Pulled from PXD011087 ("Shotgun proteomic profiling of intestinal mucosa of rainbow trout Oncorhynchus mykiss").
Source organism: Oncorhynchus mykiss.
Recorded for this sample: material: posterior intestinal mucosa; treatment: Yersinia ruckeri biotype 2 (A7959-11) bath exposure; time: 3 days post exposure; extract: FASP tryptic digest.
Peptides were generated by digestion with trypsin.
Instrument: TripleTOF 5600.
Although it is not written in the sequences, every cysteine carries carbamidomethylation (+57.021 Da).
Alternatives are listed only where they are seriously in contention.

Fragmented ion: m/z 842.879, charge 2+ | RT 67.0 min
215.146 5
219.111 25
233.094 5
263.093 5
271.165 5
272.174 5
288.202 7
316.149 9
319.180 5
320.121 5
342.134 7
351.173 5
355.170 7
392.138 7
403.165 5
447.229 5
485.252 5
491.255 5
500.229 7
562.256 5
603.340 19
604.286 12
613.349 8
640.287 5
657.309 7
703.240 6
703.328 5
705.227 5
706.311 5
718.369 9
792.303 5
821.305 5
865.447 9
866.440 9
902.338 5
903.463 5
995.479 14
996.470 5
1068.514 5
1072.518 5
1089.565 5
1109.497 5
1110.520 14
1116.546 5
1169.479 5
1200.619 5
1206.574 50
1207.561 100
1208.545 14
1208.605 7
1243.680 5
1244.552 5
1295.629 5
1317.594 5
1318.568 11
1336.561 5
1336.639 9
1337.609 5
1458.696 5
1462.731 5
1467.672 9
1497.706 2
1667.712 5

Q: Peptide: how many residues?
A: Residue count: 14.

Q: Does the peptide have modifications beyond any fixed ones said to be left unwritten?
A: No modifications to list.

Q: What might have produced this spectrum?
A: FAMEPDEFDSEVLR, 0.99

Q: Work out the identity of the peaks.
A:
* 288.202 = y2 +LR
* 603.340 = y5 +SEV
* 718.369 = y6 +D
* 865.447 = y7 +F
* 1109.497 = y9 +DE
* 1206.574 = y10 +P
* 219.111 = b2 +FA
* 1317.594 = y11-H2O
* 1318.568 = y11-NH3
* 316.149 = internal-SEV

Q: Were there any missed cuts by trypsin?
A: No site was missed.

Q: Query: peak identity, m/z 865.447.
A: mz=865.447; ion=y7; description=the last 7 residues (FDSEVLR), charge 1+